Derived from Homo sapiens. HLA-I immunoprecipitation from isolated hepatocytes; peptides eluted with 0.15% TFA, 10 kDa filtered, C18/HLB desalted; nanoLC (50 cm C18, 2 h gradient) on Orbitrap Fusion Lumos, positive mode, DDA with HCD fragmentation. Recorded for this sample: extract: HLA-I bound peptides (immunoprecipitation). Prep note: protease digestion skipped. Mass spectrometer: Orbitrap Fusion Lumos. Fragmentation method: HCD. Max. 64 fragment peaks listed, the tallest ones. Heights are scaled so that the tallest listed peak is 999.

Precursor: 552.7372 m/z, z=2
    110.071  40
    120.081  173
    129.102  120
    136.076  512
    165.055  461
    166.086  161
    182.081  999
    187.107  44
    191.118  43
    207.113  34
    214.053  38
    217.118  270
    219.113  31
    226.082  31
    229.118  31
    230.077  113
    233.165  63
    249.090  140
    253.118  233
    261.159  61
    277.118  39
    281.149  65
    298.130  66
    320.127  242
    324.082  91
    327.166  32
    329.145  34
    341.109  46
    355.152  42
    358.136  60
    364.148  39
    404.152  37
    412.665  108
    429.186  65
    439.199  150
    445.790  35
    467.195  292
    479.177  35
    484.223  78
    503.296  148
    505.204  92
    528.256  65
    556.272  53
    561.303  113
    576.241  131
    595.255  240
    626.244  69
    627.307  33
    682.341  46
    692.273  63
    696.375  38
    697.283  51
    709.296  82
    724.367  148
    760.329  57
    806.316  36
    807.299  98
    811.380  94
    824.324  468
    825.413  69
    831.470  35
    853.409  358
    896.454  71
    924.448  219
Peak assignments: 182.081 = y1, 281.149 = y2, 249.090 = b2, 320.127 = b3, 467.195 = b4, 595.255 = b5, 709.296 = b6, 824.324 = b7, 692.273 = b6-NH3, 760.329 = b7-CH4SO, 806.316 = b7-H2O, 807.299 = b7-NH3, 439.199 = a4, 191.118 = internal AF-CO, 219.113 = internal AF, 230.077 = internal ND, 329.145 = internal NDV, 358.136 = internal QND, 505.204 = internal FQND, 120.081 = imm. F, 136.076 = imm. Y
Putative peptide: TM[Oxidation]AFQNDVY [near certain]
Chemical formula: C48H69N11O17S; Theoretical neutral mass: 1103.4594 Da; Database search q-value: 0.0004; Order not fixed by the main ion series: T1-M2